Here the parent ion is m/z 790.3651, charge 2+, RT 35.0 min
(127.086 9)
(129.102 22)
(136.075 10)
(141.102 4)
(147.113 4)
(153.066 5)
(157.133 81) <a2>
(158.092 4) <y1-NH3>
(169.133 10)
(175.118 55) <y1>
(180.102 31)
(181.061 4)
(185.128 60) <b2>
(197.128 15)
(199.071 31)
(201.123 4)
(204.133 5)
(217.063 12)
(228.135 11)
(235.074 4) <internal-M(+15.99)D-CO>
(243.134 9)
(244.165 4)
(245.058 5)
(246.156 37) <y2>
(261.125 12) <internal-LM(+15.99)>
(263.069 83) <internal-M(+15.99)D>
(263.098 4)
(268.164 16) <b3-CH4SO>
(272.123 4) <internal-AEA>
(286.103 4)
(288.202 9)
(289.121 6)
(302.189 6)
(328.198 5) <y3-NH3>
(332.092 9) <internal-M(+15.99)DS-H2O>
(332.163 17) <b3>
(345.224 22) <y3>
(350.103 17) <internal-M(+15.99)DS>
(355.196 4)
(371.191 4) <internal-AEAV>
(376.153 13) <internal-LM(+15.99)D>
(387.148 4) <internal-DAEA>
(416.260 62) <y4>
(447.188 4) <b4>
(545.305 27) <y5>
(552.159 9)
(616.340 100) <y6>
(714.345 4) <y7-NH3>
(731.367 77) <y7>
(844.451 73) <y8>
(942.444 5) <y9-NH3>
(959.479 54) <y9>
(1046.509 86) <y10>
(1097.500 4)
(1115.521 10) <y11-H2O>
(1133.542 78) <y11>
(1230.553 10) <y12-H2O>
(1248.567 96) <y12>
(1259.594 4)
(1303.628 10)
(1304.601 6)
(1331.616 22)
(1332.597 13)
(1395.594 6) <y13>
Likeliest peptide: ALM(+15.99)DSSDLDAEAVAR [0.99]
Chemical formula: C63H106N18O27S; Mass error: -2.5 ppm; Share of listed intensity explained: 79%; Cleavages seen: 13 of 14; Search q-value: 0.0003

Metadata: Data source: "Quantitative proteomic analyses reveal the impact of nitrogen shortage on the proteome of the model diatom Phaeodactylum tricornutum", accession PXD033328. The sample was prepared from Phaeodactylum tricornutum. Sample details: strain: Pt1 CCMP2561; material: cells; time: 7 days. The sample was digested using trypsin. The peptide ions were fragmented by HCD; the mass spectrometer was Q Exactive HF.